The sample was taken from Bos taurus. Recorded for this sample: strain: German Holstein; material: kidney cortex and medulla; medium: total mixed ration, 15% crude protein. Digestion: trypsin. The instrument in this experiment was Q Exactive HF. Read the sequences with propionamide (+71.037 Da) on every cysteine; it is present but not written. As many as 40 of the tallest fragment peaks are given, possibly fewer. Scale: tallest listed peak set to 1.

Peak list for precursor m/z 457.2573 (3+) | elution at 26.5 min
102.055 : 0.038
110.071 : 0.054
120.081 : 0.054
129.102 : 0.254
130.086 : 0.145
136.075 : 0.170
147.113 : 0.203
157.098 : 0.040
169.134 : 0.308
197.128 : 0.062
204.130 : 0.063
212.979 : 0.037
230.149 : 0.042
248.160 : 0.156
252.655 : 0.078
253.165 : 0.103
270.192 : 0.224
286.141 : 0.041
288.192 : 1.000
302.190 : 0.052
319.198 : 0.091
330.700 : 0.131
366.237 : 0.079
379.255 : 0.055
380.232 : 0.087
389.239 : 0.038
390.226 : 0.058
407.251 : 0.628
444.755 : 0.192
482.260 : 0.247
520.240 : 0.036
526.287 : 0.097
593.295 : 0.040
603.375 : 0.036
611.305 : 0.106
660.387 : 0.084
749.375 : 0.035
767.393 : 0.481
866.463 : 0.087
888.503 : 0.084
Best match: LRHPVGVEYATK
Confidence in the match: high, 99%
Could also be: nothing close
Chemical formula: C62H100N18O17; Calculated monoisotopic mass: 1368.7514 Da; Mass error: -1.0 ppm; Intensity explained: 79%; Protein: Haloacid dehalogenase-like hydrolase domain-containing protein 3 (HDHD3, Q5E9D6); Location: 21-32; Taxon: Bos taurus; Observed mass: 1368.750 Da
Annotated peaks: Imm-E = 102.055; Imm-H = 110.071; y(1)-H2O = 129.102; y(1)-NH3 = 130.086; Imm-Y = 136.075; y(1) = 147.113; int(VG) = 157.098; int(PV-CO) = 169.134; int(PV) = 197.128; b(3)++ = 204.130; y(2)-H2O = 230.149; y(2) = 248.160; b(4)++ = 252.655; b(2)-NH3 = 253.165; b(2) = 270.192; int(GVE) = 286.141; b(5)++ = 302.190; y(3) = 319.198; b(6)++ = 330.700; a(3) = 379.255; b(7)++ = 380.232; b(3)-H2O = 389.239; b(3)-NH3 = 390.226; b(3) = 407.251; b(8)++ = 444.755; y(4) = 482.260; b(9)++ = 526.287; y(5)-H2O = 593.295; b(5) = 603.375; y(5) = 611.305; b(6) = 660.387; y(7)-H2O = 749.375; y(7) = 767.393; y(8) = 866.463; b(8) = 888.503